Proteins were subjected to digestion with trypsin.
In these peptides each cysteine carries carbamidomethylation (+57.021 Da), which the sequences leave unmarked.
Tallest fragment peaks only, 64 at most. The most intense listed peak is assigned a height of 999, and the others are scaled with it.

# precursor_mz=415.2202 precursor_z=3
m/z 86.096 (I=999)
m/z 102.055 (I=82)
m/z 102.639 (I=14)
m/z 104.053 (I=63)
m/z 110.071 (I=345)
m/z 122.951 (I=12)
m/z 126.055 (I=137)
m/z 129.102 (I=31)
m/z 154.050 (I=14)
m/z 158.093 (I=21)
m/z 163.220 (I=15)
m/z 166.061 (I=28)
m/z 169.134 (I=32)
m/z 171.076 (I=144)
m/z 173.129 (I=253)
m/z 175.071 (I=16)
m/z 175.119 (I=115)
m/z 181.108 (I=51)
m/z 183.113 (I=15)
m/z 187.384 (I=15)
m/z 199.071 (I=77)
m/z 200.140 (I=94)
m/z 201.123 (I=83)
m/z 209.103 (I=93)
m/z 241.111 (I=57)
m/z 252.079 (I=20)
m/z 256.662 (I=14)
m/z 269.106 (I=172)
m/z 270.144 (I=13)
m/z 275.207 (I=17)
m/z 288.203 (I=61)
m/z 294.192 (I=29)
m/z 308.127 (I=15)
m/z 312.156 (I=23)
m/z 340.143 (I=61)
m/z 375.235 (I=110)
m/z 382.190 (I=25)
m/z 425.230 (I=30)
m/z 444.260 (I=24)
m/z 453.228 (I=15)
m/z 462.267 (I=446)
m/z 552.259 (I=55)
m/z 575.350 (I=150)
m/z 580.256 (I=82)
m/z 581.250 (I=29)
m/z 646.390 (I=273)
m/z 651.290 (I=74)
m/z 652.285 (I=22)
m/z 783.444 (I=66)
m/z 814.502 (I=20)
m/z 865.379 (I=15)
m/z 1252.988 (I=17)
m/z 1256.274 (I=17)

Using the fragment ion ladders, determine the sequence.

Neutral mass 1242.639 Da (precursor m/z 415.2202, 3+).

Here is the y series, read from the C-terminus and starting from water plus a proton (19.018):
y1 175.119: +156.101 = R
y2 288.203: +113.084 = L/I
y3 375.235: +87.032 = S
y4 462.267: +87.032 = S
y5 575.350: +113.083 = L/I
y6 646.390: +71.040 = A
y7 783.444: +137.054 = H
From the last y ion to the intact peptide (MH+): 460.20 = an unassigned stretch

Combined: (460.20 Da)HALSSLR. These steps give only the mass of each gap. L is written for L/I.

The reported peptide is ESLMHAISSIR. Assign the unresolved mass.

- ESLM: calculated 460.199, observed 460.20
Its calculated mass is 1242.639 Da, and the precursor gives 1242.639.

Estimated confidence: confident
Identified fragments: 175.119 y1, 288.203 y2, 375.235 y3, 462.267 y4, 575.350 y5, 646.390 y6, 783.444 y7, 158.093 y1-NH3, 444.260 y4-H2O, 199.071 b2-H2O, 312.156 b3-H2O, 580.256 b5-H2O, 651.290 b6-H2O, 102.055 a1, 173.129 int. SL-CO, 175.071 int. SS, 181.108 int. HA-CO, 183.113 int. SL-H2O, 201.123 int. SL, 209.103 int. HA, 241.111 int. MH-CO, 269.106 int. MH, 340.143 int. MHA, 382.190 int. LMH, 453.228 int. LMHA, 86.096 imm L/I, 104.053 imm M, 110.071 imm H